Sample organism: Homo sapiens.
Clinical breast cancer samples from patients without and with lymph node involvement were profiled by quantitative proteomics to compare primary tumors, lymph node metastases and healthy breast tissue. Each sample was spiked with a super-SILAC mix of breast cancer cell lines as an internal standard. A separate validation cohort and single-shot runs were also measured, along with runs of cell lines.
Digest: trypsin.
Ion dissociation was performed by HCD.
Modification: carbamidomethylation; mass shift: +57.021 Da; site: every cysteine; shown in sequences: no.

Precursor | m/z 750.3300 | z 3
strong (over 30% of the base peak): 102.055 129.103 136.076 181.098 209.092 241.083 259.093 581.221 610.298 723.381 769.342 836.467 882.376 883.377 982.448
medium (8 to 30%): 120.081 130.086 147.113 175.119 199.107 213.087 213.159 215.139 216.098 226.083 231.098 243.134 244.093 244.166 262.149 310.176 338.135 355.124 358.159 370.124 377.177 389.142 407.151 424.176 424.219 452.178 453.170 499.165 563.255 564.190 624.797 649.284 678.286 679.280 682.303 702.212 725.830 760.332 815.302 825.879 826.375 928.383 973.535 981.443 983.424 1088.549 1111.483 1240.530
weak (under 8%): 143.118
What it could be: {"EPENEISSDCN[Deamidated]HLLWNYK": "99%"}
Modifications: deamidation on N11
Calculated mass: 2247.9743 Da
Precursor error: -2.7 ppm
Cleavages seen: 13 of 17
Protein: Golgi apparatus protein 1 (GLG1, Q92896)
Species: Homo sapiens
Precursor neutral mass: 2247.968 Da
Order not shown by the fragments: E1-E5
Assignments: 102.06 is a1, 129.10 is y1-H2O, 130.09 is y1-NH3, 136.08 is Y immonium, 147.11 is y1, 199.11 is a2, 209.09 is b2-H2O, 215.14 is internal-EI-CO, 216.10 is internal-EN-CO, 226.08 is internal-EN-H2O, 243.13 is internal-EI, 244.09 is internal-EN, 310.18 is y2, 338.14 is b3-H2O, 424.22 is y3, 452.18 is b4-H2O, 453.17 is b4-NH3, 581.22 is b5-H2O, 610.30 is y4, 624.80 is y9++, 682.30 is y10++, 723.38 is y5, 725.83 is y11++, 760.33 is y12-H2O++, 769.34 is y12++, 825.88 is y13++, 826.38 is y13++ M+1, 836.47 is y6, 973.54 is y7, 1088.55 is y8
Looks chimeric with: EEEEVGFDWSDR/2 at m/z 749.31, with 175.12 is y1, 259.09 is b2, 377.18 is y3, 563.26 is y4, 678.29 is y5, 882.38 is y7, 981.44 is y8